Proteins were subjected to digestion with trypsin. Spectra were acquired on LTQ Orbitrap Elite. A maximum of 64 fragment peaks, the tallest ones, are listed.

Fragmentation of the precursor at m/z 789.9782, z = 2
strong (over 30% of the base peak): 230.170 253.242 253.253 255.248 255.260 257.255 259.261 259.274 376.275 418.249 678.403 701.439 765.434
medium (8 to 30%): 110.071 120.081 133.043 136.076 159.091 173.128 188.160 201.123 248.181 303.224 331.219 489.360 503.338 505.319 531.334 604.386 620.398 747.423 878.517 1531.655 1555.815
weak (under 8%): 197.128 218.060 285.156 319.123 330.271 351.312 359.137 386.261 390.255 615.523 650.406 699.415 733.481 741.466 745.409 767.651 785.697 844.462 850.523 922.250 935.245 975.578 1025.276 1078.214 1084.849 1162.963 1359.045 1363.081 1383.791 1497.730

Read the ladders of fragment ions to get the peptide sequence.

The 2+ precursor ion, m/z 789.9782, has neutral mass 1577.942 Da.

In the y series, reading runs from the C-terminus and begins at water plus a proton (19.018):
y1 376.275: +357.257 = K(+229.16)
y2 505.319: +129.044 = E
y3 604.386: +99.067 = V
y4 701.439: +97.053 = P
Spacing between the final y ion and MH+: 877.51 = a gap that this step does not resolve

The b-ion series, read from the N-terminus, with a start of 1.007 (one proton):
b1 331.219: +330.212 = T with the terminal +229.16
b2 418.249: +87.030 = S
b3 531.334: +113.085 = L/I
b4 678.403: +147.069 = F
b5 765.434: +87.031 = S
b6 878.517: +113.083 = L/I
b7 975.578: +97.061 = P
From the final b ion to the full peptide (MH+, water subtracted): 585.36 = a gap that this step does not resolve

The matching sequence is [TMT6plex]-TSIFSIPVEK[TMT6plex], which has a calculated mass of 1577.943 Da. The steps do not tell L from I, so the letters chosen there are not shown by the ladders.

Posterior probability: 99%
Identified fragments: 376.275 (y1), 505.319 (y2), 604.386 (y3), 701.439 (y4), 331.219 (b1), 418.249 (b2), 531.334 (b3), 678.403 (b4), 765.434 (b5), 878.517 (b6), 975.578 (b7), 747.423 (b5-H2O), 303.224 (a1), 390.255 (a2), 503.338 (a3), 650.406 (a4), 850.523 (a6), 120.081 (Imm-F), 230.170 (tag ion)